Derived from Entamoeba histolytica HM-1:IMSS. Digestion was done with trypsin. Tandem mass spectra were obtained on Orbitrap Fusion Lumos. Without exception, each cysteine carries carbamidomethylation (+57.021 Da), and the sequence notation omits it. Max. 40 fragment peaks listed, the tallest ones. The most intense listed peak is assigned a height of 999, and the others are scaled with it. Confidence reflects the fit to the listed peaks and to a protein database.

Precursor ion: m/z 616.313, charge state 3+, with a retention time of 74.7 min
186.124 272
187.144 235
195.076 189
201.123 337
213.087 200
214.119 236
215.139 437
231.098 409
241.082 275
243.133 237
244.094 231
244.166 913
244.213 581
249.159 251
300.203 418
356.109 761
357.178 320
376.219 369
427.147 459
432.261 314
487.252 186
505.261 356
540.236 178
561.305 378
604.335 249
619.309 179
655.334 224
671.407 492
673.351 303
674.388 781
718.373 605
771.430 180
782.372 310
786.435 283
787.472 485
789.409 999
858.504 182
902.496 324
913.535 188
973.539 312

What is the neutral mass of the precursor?
Multiplying (m/z − 1.00728) by 3 gives a neutral mass of 1845.917 Da.

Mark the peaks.
376.219	y(3) +TQK
505.261	y(4) +E
604.335	y(5) +V
718.373	y(6) +N
789.409	y(7) +A
902.496	y(8) +I
243.133	b(2) +IE
357.178	b(3) +N
619.309	b(5) +VY
782.372	b(6) +Y
487.252	y(4)-H2O
215.139	a(2)

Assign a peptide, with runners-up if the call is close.
IENVYYYIANVETQK
Confidence: 99%
Likely co-fragmented peptide: KNETVTLM[Oxidation]EIVNTLPK, 3+, precursor 616.00. Ions: y(2) 244.166, y(6) 671.407, b(6) 673.351, b(7) 786.435, y(8) 913.535